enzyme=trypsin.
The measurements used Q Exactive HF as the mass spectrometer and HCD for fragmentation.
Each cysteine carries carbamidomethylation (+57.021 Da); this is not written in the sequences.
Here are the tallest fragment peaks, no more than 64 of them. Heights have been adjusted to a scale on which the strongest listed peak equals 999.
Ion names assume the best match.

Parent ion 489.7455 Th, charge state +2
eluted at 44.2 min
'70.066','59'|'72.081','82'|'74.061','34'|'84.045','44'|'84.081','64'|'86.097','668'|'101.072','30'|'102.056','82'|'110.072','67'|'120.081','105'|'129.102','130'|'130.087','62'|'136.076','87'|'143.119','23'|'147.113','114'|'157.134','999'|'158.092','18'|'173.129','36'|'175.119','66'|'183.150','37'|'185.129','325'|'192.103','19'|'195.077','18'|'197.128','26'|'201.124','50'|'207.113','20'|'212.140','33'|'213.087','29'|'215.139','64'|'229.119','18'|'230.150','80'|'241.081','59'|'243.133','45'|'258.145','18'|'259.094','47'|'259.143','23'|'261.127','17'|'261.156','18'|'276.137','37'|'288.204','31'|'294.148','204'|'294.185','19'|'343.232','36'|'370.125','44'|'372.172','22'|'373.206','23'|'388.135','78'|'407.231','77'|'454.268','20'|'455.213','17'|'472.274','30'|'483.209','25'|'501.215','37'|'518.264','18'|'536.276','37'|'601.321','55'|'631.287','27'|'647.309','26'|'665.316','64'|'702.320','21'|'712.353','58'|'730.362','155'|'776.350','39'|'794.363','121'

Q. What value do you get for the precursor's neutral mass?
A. Using (m/z − 1.00728) × 2, the mass is 977.476 Da.

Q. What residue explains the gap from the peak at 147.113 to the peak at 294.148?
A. The separation is 147.035, consistent with methionine (M) with oxidation at residue mass 147.035.

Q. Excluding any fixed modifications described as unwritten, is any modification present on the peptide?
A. Reportable modification: yes; oxidation on M7.

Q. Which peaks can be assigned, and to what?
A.
147.113	y1 +K
294.148	y2 +M[Oxidation]
407.231	y3 +I
536.276	y4 +E
665.316	y5 +E
794.363	y6 +E
185.129	b2 +AL
129.102	y1-H2O
130.087	y1-NH3
230.150	y2-CH4SO
276.137	y2-H2O
343.232	y3-CH4SO
472.274	y4-CH4SO
518.264	y4-H2O
601.321	y5-CH4SO
647.309	y5-H2O
730.362	y6-CH4SO
776.350	y6-H2O
157.134	a2
215.139	internal-LE-CO
241.081	internal-EE-H2O
243.133	internal-LE
259.094	internal-EE
261.127	internal-IM[Oxidation]
370.125	internal-EEE-H2O
388.135	internal-EEE
84.045	Imm-E-H2O
84.081	Imm-K-NH3
86.097	Imm-L/I
102.056	Imm-E

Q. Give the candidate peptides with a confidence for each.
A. ALEEEIM[Oxidation]K (prob. 99%)